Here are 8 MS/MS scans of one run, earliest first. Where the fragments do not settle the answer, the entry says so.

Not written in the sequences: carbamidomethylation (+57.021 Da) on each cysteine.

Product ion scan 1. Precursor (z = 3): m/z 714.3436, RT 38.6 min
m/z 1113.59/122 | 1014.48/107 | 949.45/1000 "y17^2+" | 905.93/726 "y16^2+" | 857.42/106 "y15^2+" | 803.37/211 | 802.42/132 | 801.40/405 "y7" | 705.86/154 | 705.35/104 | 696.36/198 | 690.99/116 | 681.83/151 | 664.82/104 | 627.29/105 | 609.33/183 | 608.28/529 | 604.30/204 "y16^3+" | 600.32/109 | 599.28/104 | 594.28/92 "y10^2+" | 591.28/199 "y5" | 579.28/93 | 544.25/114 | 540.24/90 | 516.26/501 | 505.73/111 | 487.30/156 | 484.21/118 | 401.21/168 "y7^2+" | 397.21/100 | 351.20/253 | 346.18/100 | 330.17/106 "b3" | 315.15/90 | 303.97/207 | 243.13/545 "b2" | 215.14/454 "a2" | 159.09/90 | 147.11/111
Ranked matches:
1. LESPGSRPEQEEPLTDAER at M+1	strong

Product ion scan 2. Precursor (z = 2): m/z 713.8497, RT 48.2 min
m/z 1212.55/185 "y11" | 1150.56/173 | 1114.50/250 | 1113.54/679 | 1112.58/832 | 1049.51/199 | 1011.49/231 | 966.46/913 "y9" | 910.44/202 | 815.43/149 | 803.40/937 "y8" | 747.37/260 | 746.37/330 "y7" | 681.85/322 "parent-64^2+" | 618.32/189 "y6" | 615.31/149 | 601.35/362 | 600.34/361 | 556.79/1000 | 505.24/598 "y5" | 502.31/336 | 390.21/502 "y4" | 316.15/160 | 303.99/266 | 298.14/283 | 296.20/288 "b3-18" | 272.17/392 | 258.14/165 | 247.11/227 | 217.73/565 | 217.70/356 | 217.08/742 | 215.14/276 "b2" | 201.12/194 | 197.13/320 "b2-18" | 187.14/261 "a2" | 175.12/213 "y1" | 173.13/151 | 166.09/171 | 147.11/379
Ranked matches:
1. LTVM[Oxidation]YGQIN[Deamidated]GASR	strong

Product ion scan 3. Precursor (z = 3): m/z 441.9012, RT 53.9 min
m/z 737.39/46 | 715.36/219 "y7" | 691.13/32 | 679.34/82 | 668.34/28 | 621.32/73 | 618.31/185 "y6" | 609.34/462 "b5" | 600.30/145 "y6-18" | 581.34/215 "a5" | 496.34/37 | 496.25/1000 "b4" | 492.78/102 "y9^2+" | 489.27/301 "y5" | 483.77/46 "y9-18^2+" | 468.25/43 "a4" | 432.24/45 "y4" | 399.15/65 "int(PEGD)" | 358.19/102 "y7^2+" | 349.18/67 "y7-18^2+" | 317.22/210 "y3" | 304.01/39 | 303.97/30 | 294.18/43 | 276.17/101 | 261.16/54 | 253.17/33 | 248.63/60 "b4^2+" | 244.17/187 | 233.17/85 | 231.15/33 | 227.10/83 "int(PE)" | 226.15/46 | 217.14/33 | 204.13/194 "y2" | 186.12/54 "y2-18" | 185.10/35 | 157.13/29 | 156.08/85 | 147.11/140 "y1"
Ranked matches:
1. ED[Dehydrated]LRLPEGDLGK	weak
2. E[Dehydrated]DLRLPEGDLGK	weak
Too few site-determining ions to place the modification firmly.

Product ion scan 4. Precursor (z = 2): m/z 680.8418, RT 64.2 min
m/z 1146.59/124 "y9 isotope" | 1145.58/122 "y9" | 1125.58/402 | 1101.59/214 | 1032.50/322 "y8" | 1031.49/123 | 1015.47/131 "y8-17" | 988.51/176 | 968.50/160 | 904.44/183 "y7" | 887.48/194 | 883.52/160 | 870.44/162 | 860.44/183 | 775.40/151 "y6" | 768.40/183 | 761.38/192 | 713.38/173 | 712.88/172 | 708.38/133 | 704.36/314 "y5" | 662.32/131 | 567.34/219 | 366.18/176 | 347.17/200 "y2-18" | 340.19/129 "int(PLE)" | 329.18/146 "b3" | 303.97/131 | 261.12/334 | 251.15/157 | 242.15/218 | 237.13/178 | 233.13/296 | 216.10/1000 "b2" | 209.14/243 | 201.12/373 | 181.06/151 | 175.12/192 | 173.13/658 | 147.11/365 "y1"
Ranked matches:
1. SQLQEAPLEW[Dioxidation]K	strong

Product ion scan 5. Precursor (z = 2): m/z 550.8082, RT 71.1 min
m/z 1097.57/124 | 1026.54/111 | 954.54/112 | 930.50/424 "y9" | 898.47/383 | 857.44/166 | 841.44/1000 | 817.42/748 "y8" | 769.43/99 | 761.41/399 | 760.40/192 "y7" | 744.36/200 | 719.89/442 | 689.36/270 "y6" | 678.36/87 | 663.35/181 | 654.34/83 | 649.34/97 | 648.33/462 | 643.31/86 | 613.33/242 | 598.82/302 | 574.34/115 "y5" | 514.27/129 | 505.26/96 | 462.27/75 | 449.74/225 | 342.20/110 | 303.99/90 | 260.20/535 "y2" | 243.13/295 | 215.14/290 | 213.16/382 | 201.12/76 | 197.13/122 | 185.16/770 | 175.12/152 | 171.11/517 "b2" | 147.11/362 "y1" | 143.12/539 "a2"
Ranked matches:
1. AVLGAN[Deamidated]GWALK	very strong

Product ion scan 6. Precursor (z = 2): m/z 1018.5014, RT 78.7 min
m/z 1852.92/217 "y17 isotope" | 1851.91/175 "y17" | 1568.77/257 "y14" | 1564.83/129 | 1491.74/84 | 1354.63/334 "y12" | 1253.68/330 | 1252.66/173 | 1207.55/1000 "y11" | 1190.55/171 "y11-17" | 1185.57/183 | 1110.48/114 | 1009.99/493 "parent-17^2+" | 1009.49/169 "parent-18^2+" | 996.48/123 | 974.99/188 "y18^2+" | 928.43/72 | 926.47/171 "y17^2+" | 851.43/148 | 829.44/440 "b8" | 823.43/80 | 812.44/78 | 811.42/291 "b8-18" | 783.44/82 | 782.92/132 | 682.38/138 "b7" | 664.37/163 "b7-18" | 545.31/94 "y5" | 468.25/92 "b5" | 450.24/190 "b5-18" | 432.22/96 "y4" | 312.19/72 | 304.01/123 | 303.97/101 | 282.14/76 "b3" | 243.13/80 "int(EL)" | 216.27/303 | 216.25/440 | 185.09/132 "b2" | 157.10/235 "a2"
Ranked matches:
1. SPPSVTLFPPSTEELNGNK with a sodium ion in place of a proton (+21.982 Da); the site is not settled	weak

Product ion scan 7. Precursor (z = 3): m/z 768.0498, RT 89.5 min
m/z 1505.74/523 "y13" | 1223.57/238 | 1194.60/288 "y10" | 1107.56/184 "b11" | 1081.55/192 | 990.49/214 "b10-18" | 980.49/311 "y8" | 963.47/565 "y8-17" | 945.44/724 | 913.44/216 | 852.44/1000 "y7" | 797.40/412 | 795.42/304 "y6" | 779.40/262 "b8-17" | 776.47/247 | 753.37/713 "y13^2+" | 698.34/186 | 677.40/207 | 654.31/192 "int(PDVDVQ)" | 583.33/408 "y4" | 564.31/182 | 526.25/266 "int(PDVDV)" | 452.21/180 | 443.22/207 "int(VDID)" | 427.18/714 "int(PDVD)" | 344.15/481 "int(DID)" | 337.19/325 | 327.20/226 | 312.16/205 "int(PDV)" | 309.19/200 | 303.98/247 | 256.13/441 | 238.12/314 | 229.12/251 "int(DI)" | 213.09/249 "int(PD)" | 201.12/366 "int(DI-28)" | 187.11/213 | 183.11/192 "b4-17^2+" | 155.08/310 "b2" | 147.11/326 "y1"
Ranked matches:
1. GPKVDIDAPDVDVQGPDWHLK at M+1	strong

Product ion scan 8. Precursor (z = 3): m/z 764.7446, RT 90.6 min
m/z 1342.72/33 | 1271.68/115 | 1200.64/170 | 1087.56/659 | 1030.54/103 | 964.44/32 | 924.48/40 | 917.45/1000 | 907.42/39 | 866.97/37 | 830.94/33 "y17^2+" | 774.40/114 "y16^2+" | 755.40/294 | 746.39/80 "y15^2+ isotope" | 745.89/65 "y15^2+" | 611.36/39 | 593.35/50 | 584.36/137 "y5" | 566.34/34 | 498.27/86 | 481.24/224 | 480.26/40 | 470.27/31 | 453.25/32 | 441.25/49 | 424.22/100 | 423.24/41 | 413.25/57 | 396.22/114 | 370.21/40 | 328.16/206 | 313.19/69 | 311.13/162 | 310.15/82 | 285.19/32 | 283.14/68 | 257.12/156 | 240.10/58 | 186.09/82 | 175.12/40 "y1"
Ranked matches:
1. ALFLDALGPPPVTGEGGDPGVRR at M+1	weak

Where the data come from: The material is from Bos taurus. Holstein bull calves were fed a high or moderate plane of nutrition for the first 12 weeks of life. Testes parenchyma proteomes were compared to see how early life nutrition affects testicular development. Sample conditions: material: testes parenchyma. Proteins were proteolysed with trypsin. Setup: Q Exactive, HCD.